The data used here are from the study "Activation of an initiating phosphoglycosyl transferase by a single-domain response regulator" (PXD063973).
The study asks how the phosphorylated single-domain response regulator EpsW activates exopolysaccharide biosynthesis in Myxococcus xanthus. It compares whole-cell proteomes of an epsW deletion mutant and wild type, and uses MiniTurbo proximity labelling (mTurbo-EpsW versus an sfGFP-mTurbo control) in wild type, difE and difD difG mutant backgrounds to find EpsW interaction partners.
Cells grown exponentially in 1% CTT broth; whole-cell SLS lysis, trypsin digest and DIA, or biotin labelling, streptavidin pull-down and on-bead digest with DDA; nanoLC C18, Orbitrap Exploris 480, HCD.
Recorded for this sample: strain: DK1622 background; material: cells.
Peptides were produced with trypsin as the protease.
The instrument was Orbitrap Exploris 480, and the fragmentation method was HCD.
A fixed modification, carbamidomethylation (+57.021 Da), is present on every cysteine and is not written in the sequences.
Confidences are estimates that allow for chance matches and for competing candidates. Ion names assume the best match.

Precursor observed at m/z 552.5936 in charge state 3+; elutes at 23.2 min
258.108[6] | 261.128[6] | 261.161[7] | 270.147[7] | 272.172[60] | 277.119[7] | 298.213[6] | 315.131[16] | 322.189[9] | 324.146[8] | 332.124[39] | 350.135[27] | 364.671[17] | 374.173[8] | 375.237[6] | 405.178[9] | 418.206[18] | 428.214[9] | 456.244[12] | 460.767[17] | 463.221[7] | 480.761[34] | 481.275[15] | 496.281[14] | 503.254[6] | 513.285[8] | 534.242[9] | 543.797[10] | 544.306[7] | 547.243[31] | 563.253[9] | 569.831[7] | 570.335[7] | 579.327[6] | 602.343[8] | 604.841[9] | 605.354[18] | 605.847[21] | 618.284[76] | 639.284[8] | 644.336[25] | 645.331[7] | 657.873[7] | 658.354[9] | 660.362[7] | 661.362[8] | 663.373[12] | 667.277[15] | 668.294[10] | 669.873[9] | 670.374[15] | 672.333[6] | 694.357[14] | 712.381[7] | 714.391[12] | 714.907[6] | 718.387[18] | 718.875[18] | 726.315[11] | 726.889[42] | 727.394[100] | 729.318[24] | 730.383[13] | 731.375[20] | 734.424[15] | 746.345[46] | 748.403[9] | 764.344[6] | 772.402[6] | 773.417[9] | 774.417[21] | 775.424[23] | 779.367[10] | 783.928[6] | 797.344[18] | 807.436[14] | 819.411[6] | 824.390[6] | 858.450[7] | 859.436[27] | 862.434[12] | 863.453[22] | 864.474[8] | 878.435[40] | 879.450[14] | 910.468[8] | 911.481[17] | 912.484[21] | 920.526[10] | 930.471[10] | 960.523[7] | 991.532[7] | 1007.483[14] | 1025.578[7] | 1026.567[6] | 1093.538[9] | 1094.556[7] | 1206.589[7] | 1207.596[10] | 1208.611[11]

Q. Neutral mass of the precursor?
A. The m/z less the proton mass (1.00728), all multiplied by 3, is 1654.759 Da.

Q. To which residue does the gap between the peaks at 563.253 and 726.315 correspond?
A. Peak-to-peak difference 163.062; matches tyrosine (Y), residue mass 163.063.

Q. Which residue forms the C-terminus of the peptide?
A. The residue is arginine (R).

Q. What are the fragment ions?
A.
418.206: y3
547.243: y4
618.284: y5
746.345: y6
859.436: y7
930.471: y8
1093.538: y9
563.253: b5
726.315: b6
797.344: b7
729.318: y6-NH3
364.671: y6-H2O^2

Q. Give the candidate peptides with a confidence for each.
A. SAFEQYALQAENER, 0.99